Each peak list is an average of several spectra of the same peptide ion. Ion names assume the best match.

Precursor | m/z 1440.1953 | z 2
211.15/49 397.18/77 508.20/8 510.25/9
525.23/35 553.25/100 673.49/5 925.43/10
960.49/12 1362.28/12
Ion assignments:
- 525.23: a5
- 553.25: b5
- 960.49: y8
- 1362.28: y23++
Best candidate: GVPLWVPPVEDEEEVDEDLDELISR (prob. 60%)

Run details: Sampled organism(s): Zea mays. Tandem mass spectra were obtained by HCD. The fragment scans are low resolution (about ±0.5 m/z).